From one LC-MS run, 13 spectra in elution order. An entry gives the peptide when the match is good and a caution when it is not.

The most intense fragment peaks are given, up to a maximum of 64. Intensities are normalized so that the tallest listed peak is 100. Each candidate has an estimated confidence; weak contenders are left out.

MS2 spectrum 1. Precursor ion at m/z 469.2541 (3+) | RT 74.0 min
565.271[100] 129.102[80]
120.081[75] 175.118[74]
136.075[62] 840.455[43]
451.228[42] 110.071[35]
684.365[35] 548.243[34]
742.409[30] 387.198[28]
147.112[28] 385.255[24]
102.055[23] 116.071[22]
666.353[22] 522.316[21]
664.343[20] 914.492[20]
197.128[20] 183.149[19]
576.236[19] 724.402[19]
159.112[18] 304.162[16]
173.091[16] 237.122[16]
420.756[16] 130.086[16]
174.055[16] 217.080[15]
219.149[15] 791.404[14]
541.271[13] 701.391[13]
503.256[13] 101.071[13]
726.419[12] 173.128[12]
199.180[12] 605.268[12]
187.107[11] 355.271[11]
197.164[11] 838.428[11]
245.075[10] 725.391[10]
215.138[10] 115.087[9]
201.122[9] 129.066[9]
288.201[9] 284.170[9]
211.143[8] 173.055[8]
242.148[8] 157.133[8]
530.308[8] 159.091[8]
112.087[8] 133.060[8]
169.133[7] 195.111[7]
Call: KILQN[Deamidated]GSVNFER
Certainty: good, 95%
Not ruled out: none
Calculated monoisotopic mass: 1404.7361 Da; Matched intensity: 36%
Fragment assignments:
y4	565.271
immonium F	120.081
y1	175.118
y3	451.228
y4-NH3	548.243
b7	742.409
immonium E	102.055
y5	664.343
b7-H2O	724.402
y2	304.162
immonium Q	101.071
b3	355.271
b7-NH3	725.391
immonium R-NH3	112.087
b3-H2O^2	169.133

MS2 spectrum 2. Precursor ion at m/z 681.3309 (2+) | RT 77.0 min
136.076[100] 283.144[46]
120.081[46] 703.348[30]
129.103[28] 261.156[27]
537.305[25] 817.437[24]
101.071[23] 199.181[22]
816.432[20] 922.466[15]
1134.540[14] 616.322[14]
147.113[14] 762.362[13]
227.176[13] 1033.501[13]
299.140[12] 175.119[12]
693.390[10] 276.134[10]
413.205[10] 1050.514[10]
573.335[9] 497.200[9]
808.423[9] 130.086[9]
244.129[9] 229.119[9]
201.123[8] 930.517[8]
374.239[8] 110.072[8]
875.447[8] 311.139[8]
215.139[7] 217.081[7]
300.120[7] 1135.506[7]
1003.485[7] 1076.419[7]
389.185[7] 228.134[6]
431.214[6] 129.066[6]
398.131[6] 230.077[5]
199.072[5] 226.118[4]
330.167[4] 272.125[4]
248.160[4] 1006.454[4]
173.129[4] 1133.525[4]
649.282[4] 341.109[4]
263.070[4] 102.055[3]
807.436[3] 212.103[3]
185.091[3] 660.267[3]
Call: YFQNDGVYINK with an M+1 precursor
Certainty: firm, 99%
Not ruled out: none
Calculated monoisotopic mass: 1359.6459 Da; Matched intensity: 54%
Fragment assignments:
immonium Y	136.076
a2	283.144
immonium F	120.081
y1-H2O	129.103
y2	261.156
y4	537.305
immonium Q	101.071
y8	922.466
y1	147.113
y9-NH3	1033.501
y6	693.390
int. FQ	276.134
y9	1050.514
y7	808.423
y1-NH3	130.086
y2-NH3	244.129
y3	374.239
b2	311.139
int. IN	228.134
int. ND	230.077
int. DGV	272.125

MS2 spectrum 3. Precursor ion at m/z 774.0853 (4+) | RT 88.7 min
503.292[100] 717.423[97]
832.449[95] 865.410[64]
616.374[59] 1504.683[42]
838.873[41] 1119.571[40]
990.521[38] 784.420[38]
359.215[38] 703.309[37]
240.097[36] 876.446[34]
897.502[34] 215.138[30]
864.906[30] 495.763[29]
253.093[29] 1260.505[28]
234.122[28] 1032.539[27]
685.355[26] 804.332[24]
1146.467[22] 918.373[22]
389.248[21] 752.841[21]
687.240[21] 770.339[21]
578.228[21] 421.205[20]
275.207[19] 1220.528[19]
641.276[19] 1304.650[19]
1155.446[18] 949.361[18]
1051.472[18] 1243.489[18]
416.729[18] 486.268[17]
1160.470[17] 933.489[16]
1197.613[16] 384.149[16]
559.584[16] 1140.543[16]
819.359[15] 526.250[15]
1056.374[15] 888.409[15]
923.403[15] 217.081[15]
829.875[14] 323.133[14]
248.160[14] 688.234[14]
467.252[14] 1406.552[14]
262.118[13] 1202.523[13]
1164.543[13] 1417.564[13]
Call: S[Phospho]TSSNHFTNVYVHDGDFDGTDTINNKK
Certainty: tentative, 45%
Not ruled out: STSS[Phospho]NHFTNVYVHDGDFDGTDTINNKK (speculative, 20%); STS[Phospho]SNHFTNVYVHDGDFDGTDTINNKK (speculative, 20%); ST[Phospho]SSNHFTNVYVHDGDFDGTDTINNKK (speculative, 5%)
Fragment assignments, assuming the first:
y4	503.292
y6	717.423
y7	832.449
y5	616.374
y15^2	838.873
y9	990.521
y6^2	359.215
int. TI	215.138
y9^2	495.763
int. HD	253.093
y3	389.248
y14^2	770.339
b10^2	578.228
y2	275.207
b11-H3PO4	1220.528
b10	1155.446
y7^2	416.729
y4-NH3	486.268
y8	933.489
y15^3	559.584
b9	1056.374
y16^2	888.409
int. TD	217.081
y15-H2O^2	829.875
y8^2	467.252
b12	1417.564

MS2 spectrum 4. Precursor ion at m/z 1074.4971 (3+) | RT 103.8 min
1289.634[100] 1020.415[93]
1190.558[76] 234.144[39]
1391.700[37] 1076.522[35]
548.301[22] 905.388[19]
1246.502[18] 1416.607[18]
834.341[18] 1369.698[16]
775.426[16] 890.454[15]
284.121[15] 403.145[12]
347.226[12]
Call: ADSESKSEADPEGLSNSNIVNDADNINSISK with an M+1 precursor
Certainty: good, 85%
Not ruled out: none
Calculated monoisotopic mass: 3219.4651 Da; Matched intensity: 90%
Fragment assignments:
y12	1289.634
b10	1020.415
y11	1190.558
y2	234.144
y10	1076.522
y5	548.301
b9	905.388
b12	1246.502
b14	1416.607
b8	834.341
y7	775.426
y8	890.454
int. ADP	284.121
b4	403.145
y3	347.226

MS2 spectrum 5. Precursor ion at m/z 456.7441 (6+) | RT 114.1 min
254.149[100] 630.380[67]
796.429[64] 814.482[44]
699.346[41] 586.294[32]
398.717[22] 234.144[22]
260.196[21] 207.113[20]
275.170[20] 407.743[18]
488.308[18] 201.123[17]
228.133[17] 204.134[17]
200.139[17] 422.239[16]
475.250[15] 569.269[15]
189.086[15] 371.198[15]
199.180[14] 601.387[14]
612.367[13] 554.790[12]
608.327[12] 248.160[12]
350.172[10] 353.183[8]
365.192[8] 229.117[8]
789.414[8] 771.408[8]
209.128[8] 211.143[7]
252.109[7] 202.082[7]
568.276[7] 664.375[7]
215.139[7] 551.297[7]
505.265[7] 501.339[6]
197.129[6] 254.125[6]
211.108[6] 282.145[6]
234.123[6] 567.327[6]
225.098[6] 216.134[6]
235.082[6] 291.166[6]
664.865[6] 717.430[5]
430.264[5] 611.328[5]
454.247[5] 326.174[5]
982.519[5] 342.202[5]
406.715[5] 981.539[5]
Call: TSNLNFNHIINHLSFGKPIQSHSK with an M+2 precursor
Certainty: good, 85%
Not ruled out: none
Calculated monoisotopic mass: 2732.4147 Da; Matched intensity: 25%
Fragment assignments:
y7	796.429
y5	586.294
y7^2	398.717
y2	234.144
y5-NH3	569.269
b2	189.086
y3	371.198
y11^2	608.327
int. NHI	365.192
y5-H2O	568.276
y2-H2O	216.134
y12^2	664.865
y8-NH3^2	454.247
y9	981.539

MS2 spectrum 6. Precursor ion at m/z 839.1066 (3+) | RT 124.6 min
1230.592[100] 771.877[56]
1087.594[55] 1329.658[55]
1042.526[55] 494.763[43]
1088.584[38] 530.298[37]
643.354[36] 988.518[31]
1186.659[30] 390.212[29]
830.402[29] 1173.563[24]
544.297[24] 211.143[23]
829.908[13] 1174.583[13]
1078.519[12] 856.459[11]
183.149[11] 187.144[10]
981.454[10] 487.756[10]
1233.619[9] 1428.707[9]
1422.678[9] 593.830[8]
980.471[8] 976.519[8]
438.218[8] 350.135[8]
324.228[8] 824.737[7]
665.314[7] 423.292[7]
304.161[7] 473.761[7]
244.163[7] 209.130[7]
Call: unidentified

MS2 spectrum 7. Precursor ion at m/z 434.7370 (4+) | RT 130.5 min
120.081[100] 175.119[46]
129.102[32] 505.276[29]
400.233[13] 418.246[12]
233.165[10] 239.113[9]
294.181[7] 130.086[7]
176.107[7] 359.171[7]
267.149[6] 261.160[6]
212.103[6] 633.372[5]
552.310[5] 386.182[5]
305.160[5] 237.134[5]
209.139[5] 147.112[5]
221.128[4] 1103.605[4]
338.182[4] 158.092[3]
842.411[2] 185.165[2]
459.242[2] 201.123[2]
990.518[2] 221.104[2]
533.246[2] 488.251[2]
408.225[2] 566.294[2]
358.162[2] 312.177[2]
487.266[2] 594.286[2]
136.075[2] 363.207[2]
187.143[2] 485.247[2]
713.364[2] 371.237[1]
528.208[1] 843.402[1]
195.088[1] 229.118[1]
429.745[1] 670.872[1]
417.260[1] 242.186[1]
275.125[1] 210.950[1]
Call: FFTHVLDELKPNFK with an M+1 precursor
Certainty: firm, 99%
Not ruled out: none
Calculated monoisotopic mass: 1733.9141 Da; Matched intensity: 67%
Fragment assignments:
immonium F	120.081
y1-H2O	129.102
y4	505.276
int. TH	239.113
y2	294.181
y1-NH3	130.086
int. PNF	359.171
a2	267.149
int. PN	212.103
y5	633.372
y9^2	552.310
int. FTH	386.182
int. HV	237.134
int. HV-CO	209.139
y1	147.112
y9	1103.605
int. THV	338.182
b7-H2O	842.411
int. LD-CO	201.123
y8	990.518
int. TH-H2O	221.104
b4	533.246
y4-NH3	488.251
y3	408.225
int. LDE	358.162
y4-H2O	487.266
int. FTHV	485.247
int. LD	229.118
y7-NH3^2	429.745
int. LK	242.186

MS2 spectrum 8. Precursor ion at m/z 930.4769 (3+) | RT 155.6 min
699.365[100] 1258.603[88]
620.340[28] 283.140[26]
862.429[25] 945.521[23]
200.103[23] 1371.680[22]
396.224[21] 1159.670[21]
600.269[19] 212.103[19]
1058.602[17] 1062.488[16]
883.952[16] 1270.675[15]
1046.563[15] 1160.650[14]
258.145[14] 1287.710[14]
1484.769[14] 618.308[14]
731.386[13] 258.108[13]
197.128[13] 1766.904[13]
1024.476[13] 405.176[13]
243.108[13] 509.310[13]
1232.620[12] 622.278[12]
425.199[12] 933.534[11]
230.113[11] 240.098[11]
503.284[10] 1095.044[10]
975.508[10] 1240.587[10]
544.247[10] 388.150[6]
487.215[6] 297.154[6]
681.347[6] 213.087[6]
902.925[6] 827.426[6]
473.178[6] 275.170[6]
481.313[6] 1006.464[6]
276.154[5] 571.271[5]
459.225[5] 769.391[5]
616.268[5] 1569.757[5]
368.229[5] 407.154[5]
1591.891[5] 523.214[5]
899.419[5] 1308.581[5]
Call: QEFVEIKDIVDHTWALYPPTEQK with an M+3 precursor
Certainty: good, 90%
Not ruled out: none
Calculated monoisotopic mass: 2785.3963 Da; Matched intensity: 27%
Fragment assignments:
y6	699.365
y7	862.429
y2-NH3	258.145
b2	258.108
b3	405.176
y10	1232.620
int. PPTE	425.199
a2	230.113
b2-H2O	240.098
y8	975.508
b3-NH3	388.150
b4-NH3	487.215
y2	275.170
int. YPPT	459.225

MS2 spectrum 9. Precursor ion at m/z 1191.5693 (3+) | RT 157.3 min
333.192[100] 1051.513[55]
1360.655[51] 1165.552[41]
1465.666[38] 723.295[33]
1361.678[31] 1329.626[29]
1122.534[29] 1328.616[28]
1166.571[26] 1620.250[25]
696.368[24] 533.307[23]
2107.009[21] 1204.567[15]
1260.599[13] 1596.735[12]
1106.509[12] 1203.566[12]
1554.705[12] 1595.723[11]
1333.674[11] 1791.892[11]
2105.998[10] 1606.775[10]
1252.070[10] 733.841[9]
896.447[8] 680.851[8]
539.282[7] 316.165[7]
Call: KYSNDDTRPVALPWFWEHYNPEEYSIWK with an M+2 precursor
Certainty: good, 90%
Not ruled out: none
Calculated monoisotopic mass: 3569.6681 Da; Matched intensity: 65%
Fragment assignments:
y2	333.192
y8	1051.513
y9	1165.552
y11	1465.666
b6	723.295
y10 M+1	1329.626
y10	1328.616
y5	696.368
y4	533.307
b17 M+1	2107.009
b20^2	1260.599
y25^2	1596.735
b19^2	1203.566
b25-NH3^2	1554.705
b17	2105.998
b20-NH3^2	1252.070
b12^2	680.851
y2-NH3	316.165

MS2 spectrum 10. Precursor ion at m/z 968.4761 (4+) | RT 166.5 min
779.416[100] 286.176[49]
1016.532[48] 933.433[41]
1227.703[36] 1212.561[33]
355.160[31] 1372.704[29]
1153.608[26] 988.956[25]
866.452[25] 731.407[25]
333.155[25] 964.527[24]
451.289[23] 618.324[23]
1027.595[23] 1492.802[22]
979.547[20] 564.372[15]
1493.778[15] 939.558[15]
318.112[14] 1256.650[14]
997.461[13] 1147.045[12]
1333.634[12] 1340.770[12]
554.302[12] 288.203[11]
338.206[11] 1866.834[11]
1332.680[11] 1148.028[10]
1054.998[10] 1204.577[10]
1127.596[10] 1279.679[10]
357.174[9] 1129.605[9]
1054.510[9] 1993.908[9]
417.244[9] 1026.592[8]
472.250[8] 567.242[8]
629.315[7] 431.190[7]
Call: SVVFGQITSGLDQLMDAIQYTETDEYGKPQHELR with an M+2 precursor
Certainty: good, 90%
Not ruled out: none
Calculated monoisotopic mass: 3867.8625 Da; Matched intensity: 51%
Fragment assignments:
y6	779.416
b3	286.176
y15^2	933.433
y20^2	1212.561
y16-NH3^2	988.956
b7	731.407
int. FGQ	333.155
y8	964.527
b6	618.324
int. MDA	318.112
y10	1256.650
y16^2	997.461
y19^2	1147.045
y4	554.302
y2	288.203
b13	1332.680
y9	1127.596
int. LDQ	357.174
y16	1993.908
y3	417.244
b5-H2O	472.250

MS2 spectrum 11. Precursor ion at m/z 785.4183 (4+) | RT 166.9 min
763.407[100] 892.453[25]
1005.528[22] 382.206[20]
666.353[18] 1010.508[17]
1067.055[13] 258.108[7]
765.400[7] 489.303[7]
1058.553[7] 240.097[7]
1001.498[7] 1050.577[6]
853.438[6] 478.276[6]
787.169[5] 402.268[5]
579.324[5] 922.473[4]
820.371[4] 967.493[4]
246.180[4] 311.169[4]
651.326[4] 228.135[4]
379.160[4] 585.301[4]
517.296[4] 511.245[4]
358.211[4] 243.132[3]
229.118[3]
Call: VKRDEFFKPIWEELDSLLEPSTFVGR with an M+1 precursor
Certainty: good, 90%
Not ruled out: none
Calculated monoisotopic mass: 3136.6233 Da; Matched intensity: 74%
Fragment assignments:
y7	763.407
y8	892.453
y9	1005.528
y7^2	382.206
y6	666.353
b16^2	1010.508
b17^2	1067.055
b17-NH3^2	1058.553
b16-H2O^2	1001.498
b8	1050.577
y4	478.276
y5	579.324
b7	922.473
int. EL	243.132
int. LD	229.118

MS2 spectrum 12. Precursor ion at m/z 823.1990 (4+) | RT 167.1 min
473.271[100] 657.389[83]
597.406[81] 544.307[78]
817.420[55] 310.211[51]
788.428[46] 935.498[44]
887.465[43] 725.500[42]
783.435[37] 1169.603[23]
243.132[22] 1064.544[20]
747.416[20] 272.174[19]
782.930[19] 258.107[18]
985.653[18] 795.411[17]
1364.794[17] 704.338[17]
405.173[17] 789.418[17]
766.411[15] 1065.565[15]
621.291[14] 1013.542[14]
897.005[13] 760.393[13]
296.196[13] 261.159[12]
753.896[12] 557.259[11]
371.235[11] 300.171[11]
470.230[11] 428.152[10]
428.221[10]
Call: WIQEFLPVLENQNLAESYEFIKPLVIR with an M+1 precursor
Certainty: good, 85%
Not ruled out: none
Calculated monoisotopic mass: 3287.7594 Da; Matched intensity: 38%
Fragment assignments:
y5	597.406
b6	817.420
int. LPV	310.211
y6	725.500
y13^2 M+1	783.435
y12^2	747.416
a2	272.174
y13^2	782.930
y8	985.653
y11	1364.794
b5	704.338
int. QEF	405.173
b8	1013.542
b2	300.171

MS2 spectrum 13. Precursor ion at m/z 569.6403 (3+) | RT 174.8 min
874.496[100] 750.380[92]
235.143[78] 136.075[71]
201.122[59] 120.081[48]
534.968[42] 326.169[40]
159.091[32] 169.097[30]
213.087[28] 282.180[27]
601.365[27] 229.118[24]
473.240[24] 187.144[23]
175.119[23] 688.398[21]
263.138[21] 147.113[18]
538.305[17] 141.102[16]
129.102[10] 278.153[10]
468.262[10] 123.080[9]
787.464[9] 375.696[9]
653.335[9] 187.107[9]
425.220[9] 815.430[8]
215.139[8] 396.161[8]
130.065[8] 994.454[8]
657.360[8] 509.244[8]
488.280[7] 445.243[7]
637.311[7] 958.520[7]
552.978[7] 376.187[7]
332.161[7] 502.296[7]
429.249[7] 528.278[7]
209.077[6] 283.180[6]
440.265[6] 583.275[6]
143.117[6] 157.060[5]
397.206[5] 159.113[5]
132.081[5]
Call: DLFPALWIPDLFMK with an M+1 precursor
Certainty: firm, 99%
Not ruled out: none
Calculated monoisotopic mass: 1704.8949 Da; Matched intensity: 42%
Fragment assignments:
y6	750.380
a2	201.122
immonium F	120.081
int. IPD	326.169
immonium W	159.091
int. PAL	282.180
b2	229.118
b4	473.240
y1	147.113
y4	538.305
y1-H2O	129.102
y2	278.153
int. PALW	468.262
y6^2	375.696
y5	653.335
y3	425.220
b6	657.360
a4	445.243
b3	376.187
int. LFPA	429.249

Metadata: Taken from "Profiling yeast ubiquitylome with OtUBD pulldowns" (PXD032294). Origin (species): Saccharomyces cerevisiae. Cleavage enzyme: trypsin. Measured on Q Exactive.